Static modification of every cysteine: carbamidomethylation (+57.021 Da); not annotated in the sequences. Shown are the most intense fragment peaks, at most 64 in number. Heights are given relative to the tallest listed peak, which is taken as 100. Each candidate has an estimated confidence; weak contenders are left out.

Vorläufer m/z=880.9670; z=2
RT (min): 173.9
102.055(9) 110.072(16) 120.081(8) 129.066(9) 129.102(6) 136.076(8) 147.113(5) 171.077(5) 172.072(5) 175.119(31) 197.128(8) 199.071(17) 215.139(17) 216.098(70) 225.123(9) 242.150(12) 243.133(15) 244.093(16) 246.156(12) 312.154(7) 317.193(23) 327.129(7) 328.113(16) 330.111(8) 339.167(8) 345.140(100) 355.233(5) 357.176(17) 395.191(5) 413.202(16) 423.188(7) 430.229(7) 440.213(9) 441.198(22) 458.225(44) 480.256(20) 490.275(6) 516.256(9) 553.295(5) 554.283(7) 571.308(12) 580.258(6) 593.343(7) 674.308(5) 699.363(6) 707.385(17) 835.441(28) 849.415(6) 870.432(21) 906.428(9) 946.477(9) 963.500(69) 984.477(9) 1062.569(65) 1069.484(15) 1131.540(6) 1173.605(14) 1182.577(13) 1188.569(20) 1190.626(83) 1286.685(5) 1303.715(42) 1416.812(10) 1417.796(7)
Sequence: TNELLQVQQNLYAAR 99%
Mods: none | Elemental formula: C76H125N23O25 | Bonds covered: 13 of 14 | Protein match: Membrane protein insertase YidC (yidC, P65623) | Species: Bordetella bronchiseptica | Order not shown by the fragments: T1-N2
Matched peaks: E immonium (102.055); Y immonium (136.076); y1 (175.119); b2-17 (199.071); int. EL-28 (215.139); b2 (216.098); int. EL-18 (225.123); int. LQ (242.150); int. EL (243.133); int. NE (244.093); y2 (246.156); y3 (317.193); b3-18 (327.129); b3-17 (328.113); int. NEL-18 (339.167); b3 (345.140); int. LLQ (355.233); int. NEL (357.176); a4 (430.229); b4-18 (440.213); b4-17 (441.198); b4 (458.225); y4 (480.256); b5-18 (553.295); b5-17 (554.283); b5 (571.308); y5 (593.343); b6 (699.363); y6 (707.385); y7 (835.441); y8-17 (946.477); y8 (963.500); y9 (1062.569); y10-17 (1173.605); y10 (1190.626); y11-17 (1286.685); y11 (1303.715)

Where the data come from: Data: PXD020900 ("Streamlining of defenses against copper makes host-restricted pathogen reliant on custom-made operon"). The material is from Bordetella bronchiseptica. Sample conditions: material: cells; medium: Stainer-Scholte medium. For digestion, trypsin was used. Instrument: Q Exactive.